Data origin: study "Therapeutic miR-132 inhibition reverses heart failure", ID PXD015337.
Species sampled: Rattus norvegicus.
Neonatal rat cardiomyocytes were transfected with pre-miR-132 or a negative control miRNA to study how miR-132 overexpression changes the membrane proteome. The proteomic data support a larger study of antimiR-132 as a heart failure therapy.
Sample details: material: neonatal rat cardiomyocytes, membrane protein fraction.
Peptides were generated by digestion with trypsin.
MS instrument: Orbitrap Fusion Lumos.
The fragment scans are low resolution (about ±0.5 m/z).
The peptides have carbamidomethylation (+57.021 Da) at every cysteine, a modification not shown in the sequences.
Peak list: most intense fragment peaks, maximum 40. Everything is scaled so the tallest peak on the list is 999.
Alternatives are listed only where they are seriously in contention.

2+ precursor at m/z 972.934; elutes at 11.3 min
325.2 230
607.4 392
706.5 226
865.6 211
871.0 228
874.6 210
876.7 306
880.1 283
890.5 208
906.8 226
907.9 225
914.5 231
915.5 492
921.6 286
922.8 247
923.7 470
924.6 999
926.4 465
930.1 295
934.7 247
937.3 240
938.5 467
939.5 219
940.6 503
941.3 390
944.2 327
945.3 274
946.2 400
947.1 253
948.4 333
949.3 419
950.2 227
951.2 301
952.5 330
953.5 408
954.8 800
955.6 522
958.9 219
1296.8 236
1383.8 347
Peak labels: y7 607.4, y8 706.5, y18-H2O(2+) 871.0, y18(2+) 880.1, y10 921.6, b9 937.3, y14 1296.8, y15 1383.8
Possible sequences:
1. SVCSQSSSNSSQVTSAGSGK: 0.90
Formula: C73H125N25O35S
Calculated mass: 1943.8491 Da
Explained intensity: 16%
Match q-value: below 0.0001
Organism: Rattus norvegicus
Order not fixed by the main ion series: S1-V2, C3-Q5, S7-N9, S11-Q12, T14-K20